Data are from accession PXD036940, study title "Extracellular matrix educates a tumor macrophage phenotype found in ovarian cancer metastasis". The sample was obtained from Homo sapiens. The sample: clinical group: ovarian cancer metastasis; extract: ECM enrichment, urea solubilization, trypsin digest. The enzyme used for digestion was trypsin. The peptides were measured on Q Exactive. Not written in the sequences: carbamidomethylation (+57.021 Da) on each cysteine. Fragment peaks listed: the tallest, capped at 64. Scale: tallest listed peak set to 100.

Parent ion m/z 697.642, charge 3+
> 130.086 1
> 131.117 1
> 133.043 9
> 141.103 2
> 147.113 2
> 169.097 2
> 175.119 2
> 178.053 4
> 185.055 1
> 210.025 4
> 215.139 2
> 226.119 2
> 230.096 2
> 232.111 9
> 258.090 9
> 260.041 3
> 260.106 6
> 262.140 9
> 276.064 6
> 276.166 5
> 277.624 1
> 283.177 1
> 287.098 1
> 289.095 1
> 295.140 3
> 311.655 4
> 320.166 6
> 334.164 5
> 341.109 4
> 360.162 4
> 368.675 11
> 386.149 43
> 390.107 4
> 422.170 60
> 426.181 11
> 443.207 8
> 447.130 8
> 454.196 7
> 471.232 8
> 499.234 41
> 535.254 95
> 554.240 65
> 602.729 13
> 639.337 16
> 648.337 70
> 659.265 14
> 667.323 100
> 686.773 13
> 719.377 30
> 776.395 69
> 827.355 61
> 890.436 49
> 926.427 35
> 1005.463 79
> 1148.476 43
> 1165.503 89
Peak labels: y1-NH3+ at 130.09 | immonium C(cam) at 133.04 | a2+ at 141.10 | y1+ at 147.11 | b2+ at 169.10 | int. PC-CO at 230.10 | int. CV-CO at 232.11 | int. PC at 258.09 | int. CV at 260.11 | y2+ at 262.14 | int. CD at 276.06 | int. DNG at 287.10 | int. CQ at 289.10 | int. PCQ at 386.15 | int. CDN at 390.11 | y3+ at 422.17 | b4+ at 426.18 | int. CDNG at 447.13 | int. PCQI at 499.23 | y4+ at 535.25 | b5+ at 554.24 | y5+ at 648.34 | int. PCQIC at 659.27 | b6+ at 667.32 | y6+ at 719.38 | y7+ at 776.40 | b7+ at 827.36 | y8+ at 890.44 | b8+ at 926.43 | y9+ at 1005.46 | y10-NH3+ at 1148.48 | y10+ at 1165.50
Suggested sequence: PAPCQICVCDNGAILCDK (confidence 99%)
Molecular formula: C84H139N25O29S4 | Share of listed intensity explained: 89% | Cleavages seen: 15 of 17 | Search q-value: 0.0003 | Protein match: Collagen alpha-2(V) chain (COL5A2, P05997) | Species: Homo sapiens | Measured neutral mass: 2089.904 Da | Order not fixed by the main ion series: P1-A2, P3-C4